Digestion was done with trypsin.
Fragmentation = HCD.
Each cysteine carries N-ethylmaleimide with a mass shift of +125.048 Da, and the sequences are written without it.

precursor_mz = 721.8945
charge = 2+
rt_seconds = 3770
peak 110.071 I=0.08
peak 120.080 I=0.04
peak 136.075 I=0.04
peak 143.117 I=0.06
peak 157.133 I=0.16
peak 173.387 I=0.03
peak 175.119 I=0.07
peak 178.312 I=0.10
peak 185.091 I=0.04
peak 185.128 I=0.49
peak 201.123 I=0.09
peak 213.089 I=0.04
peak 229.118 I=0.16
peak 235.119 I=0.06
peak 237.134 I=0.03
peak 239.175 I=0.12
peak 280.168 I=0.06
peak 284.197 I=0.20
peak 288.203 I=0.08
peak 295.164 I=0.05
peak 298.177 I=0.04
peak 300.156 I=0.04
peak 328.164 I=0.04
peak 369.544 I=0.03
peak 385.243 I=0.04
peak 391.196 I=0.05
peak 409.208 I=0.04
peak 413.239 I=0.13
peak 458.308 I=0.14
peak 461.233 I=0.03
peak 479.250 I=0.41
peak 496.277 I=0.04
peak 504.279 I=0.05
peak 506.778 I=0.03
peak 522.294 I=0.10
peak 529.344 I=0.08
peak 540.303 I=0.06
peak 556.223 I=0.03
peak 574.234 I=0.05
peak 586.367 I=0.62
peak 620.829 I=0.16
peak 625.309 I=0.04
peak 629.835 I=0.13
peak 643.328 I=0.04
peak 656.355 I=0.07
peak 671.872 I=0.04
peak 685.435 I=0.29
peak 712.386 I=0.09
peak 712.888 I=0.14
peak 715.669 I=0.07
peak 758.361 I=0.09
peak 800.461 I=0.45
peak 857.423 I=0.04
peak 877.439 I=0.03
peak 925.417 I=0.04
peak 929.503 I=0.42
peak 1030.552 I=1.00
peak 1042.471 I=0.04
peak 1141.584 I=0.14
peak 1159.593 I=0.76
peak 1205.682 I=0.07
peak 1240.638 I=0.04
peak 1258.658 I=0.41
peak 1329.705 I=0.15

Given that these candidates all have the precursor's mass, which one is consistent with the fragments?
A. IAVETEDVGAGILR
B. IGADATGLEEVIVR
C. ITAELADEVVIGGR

Candidate A.

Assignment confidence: very high, 99%
Ion assignments:
1030.55 → y10
1159.59 → y11
586.37 → y6
185.13 → b2
800.46 → y8
929.50 → y9
1258.66 → y12
685.44 → y7
284.20 → b3
229.12 → int VE
620.83 → y12-H2O^2
157.13 → a2
1329.71 → y13
1141.58 → y11-H2O
712.89 → precursor-H2O^2
458.31 → y4
413.24 → b4
629.84 → y12^2
201.12 → int VE-CO
758.36 → b7
288.20 → y2
529.34 → y5
175.12 → y1
300.16 → int AVE
857.42 → b8
496.28 → b5-H2O
643.33 → b6
385.24 → a4
506.78 → y10-H2O^2